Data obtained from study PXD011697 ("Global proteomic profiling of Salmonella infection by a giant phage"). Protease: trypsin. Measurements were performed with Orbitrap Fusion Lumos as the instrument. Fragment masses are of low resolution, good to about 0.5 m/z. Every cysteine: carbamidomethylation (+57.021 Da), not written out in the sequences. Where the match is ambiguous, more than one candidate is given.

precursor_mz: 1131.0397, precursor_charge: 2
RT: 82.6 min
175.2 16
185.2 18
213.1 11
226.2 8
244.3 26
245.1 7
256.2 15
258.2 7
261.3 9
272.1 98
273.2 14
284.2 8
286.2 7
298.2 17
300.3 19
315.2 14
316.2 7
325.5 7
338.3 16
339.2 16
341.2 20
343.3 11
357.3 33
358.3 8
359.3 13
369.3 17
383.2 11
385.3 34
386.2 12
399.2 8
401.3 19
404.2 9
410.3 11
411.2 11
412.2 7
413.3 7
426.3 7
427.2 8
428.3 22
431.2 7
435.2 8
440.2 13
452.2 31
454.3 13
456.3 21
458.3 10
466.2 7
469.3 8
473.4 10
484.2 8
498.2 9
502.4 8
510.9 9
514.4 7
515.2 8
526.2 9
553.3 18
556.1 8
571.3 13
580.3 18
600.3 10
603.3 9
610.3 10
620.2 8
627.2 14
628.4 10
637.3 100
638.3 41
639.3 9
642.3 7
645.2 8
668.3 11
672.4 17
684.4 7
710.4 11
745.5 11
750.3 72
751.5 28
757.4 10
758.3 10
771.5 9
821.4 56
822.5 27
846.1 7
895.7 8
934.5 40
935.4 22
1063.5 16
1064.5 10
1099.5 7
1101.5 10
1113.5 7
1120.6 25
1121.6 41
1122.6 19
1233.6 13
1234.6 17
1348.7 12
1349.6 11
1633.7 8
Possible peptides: {"GDVLADGPSTDLGELALGQNM(diox)R": "good"}
Modified residues: dioxidation on M21
Chemical formula: C92H153N27O37S
Share of listed intensity explained: 57%
Cleavages seen: 17 of 21
Precursor neutral mass: 2260.065 Da
Assigned peaks:
175.2 → y1
338.3 → y2
452.2 → y3
580.3 → y4
637.3 → y5
750.3 → y6
821.4 → y7
934.5 → y8
1063.5 → y9
1120.6 → y10
1233.6 → y11
1348.7 → y12
1633.7 → y15
846.1 → y16^2
272.1 → b3
385.3 → b4
456.3 → b5
571.3 → b6
435.2 → y3-17
620.2 → y5-17
553.3 → b6-18
610.3 → b7-18
244.3 → a3
357.3 → a4
428.3 → a5
600.3 → a7
1113.5 → a12
1121.6 → precursor-18^2
386.2 → b4 13C
638.3 → y5 13C
751.5 → y6 13C
822.5 → y7 13C
935.4 → y8 13C
1064.5 → y9 13C
1349.6 → y12 13C